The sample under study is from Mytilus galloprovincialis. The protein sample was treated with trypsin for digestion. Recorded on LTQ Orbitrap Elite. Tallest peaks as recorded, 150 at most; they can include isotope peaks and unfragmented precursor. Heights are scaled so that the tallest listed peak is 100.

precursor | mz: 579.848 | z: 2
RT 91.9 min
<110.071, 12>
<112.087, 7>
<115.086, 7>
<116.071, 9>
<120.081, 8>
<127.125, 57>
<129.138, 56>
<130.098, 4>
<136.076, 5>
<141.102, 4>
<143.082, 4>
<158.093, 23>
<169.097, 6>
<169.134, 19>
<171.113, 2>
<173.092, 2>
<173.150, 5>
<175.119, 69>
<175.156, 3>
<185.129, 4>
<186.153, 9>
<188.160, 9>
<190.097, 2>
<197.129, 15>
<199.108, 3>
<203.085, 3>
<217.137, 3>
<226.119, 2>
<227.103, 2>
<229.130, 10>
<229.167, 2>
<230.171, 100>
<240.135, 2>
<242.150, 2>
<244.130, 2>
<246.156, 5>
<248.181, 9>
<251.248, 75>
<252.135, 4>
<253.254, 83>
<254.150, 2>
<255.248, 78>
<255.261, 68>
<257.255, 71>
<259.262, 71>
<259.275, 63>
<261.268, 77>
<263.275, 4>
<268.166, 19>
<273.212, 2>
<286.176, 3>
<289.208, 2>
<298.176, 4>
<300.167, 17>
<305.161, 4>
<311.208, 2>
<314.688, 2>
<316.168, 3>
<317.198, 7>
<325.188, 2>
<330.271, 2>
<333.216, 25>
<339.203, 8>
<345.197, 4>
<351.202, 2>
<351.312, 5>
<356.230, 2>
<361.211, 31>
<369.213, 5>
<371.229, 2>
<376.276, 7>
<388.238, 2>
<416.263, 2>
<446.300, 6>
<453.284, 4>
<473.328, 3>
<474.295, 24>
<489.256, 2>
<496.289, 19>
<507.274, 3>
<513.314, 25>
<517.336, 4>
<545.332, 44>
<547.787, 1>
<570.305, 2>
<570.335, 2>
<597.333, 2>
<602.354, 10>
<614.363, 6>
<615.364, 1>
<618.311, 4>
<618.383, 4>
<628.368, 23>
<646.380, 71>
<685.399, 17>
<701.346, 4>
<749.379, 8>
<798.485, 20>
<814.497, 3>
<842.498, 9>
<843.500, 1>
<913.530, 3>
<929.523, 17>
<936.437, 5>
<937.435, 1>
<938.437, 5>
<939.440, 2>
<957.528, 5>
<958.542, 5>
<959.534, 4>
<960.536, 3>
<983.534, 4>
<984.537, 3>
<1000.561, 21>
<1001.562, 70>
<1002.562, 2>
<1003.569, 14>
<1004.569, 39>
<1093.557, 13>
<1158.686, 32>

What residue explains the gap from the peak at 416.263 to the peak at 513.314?
A gap of 97.051 fits proline (P), residue mass 97.053.

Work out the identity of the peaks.
175.119 [y1], 246.156 [y2], 416.263 [y4], 513.314 [y5], 614.363 [y6], 685.399 [y7], 798.485 [y8], 361.211 [b1], 474.295 [b2], 545.332 [b3], 646.380 [b4], 842.498 [b6], 913.530 [b7], 158.093 [y1-NH3], 229.130 [y2-NH3], 300.167 [y3-NH3], 496.289 [y5-NH3], 597.333 [y6-NH3], 628.368 [b4-H2O], 333.216 [a1], 446.300 [a2], 517.336 [a3], 618.383 [a4], 1158.686 [prec], 242.150 [int VAA], 268.166 [int PVA], 286.176 [int LAT], 298.176 [int TPV], 339.203 [int PVAA], 369.213 [int ATPV], 112.087 [imm. R-NH3], 230.171 [intact tag], 127.125 [tag reporter], 129.138 [tag reporter], 615.364 [y6 M+1], 843.500 [b6 M+1]

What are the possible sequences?
(tmt)-MLATPVAAR (99%)